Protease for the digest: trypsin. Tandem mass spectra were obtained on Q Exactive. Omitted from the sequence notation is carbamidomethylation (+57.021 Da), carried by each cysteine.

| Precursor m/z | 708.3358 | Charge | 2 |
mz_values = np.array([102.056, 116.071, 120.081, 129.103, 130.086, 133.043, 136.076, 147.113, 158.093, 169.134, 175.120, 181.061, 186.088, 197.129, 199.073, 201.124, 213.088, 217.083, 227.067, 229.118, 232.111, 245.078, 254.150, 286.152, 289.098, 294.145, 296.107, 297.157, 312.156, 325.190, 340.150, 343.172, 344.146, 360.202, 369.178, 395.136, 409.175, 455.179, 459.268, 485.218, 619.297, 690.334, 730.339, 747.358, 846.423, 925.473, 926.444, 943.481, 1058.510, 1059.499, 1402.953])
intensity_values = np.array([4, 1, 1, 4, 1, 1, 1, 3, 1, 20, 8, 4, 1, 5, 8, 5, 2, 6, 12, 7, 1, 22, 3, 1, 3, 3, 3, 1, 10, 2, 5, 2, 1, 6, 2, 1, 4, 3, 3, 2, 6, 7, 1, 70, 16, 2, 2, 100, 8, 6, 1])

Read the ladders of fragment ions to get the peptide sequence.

In neutral form, the 2+ precursor at m/z 708.3358 has a mass of 1414.657 Da.

In the y series, reading runs from the C-terminus and begins at water plus a proton (19.018):
y1 175.120: +156.102 = R
y3 360.202: +185.082 = perhaps A + N, or G + Q (order unknown)
y4 459.268: +99.066 = V
y5 619.297: +160.029 = C(+57.02)
y6 690.334: +71.037 = A
y7 747.358: +57.024 = G
y8 846.423: +99.065 = V
y9 943.481: +97.058 = P
y10 1058.510: +115.029 = D
Step from the final y ion to the whole peptide (MH+): 357.15 = an unresolved gap

These steps get as far as [357.15]DPVGACV[185.082]R, leaving the gaps open.

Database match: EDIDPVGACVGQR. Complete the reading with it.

357.15: EDI, 357.154 by calculation
185.082: GQ, 185.080 by calculation
Total: 1414.651 Da calculated, 1414.657 Da from the precursor.

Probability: 99%
What each peak is: 175.120 (y1), 360.202 (y3), 459.268 (y4), 619.297 (y5), 690.334 (y6), 747.358 (y7), 846.423 (y8), 943.481 (y9), 1058.510 (y10), 245.078 (b2), 158.093 (y1-NH3), 286.152 (y2-NH3), 343.172 (y3-NH3), 730.339 (y7-NH3), 926.444 (y9-NH3), 227.067 (b2-H2O), 340.150 (b3-H2O), 455.179 (b4-H2O), 102.056 (a1), 217.083 (a2), 169.134 (int(PV-CO)), 186.088 (int(GQ)), 197.129 (int(PV)), 201.124 (int(DI-CO)), 213.088 (int(DP)), 229.118 (int(DI)), 254.150 (int(PVG)), 289.098 (int(GAC)), 312.156 (int(DPV)), 325.190 (int(PVGA)), 344.146 (int(DID)), 369.178 (int(DPVG)), 485.218 (int(PVGAC)), 133.043 (imm. C(cam))